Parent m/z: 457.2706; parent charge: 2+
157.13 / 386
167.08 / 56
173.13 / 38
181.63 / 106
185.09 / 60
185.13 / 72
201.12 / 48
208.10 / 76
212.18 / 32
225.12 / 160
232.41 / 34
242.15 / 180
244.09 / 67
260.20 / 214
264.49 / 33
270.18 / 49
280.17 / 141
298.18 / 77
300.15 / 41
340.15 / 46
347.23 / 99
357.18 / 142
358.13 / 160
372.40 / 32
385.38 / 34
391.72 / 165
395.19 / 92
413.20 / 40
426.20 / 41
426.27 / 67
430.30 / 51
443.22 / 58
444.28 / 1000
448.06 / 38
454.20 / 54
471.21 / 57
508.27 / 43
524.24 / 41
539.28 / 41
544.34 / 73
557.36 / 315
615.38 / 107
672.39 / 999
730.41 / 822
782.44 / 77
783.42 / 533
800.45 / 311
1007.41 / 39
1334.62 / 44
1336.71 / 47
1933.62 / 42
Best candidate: LQDLPSIK 99%
PTMs: none | Formula: C41H72N10O13 | Monoisotopic mass: 912.5280 Da | Bond coverage: 6 of 7 | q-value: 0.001 | Protein match: Vacuolar membrane protease (PFF1, P38244) | Precursor neutral mass: 912.527 Da | Stretches of unproven order: I7-K8
Annotated peaks:
167.08	int. PS-18
173.13	int. SI-28
185.09	int. PS
201.12	int. SI
225.12	b2-17
242.15	b2
244.09	int. QD
260.20	y2
270.18	y5-18^2
280.17	int. LPS-18
298.18	int. LPS
340.15	b3-17
347.23	y3
357.18	b3
391.72	y7-18^2
426.27	y4-18
444.28	y4
557.36	y5
672.39	y6
782.44	y7-18
783.42	y7-17
800.45	y7

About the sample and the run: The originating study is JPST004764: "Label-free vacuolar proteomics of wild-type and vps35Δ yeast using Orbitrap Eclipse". Sample: Saccharomyces cerevisiae. Recorded for this sample: strain: BY4741; material: isolated vacuoles; genotype: wild type; time: stationary phase. Peptides were generated by digestion with trypsin. Instrument: Orbitrap Eclipse; fragmentation: HCD.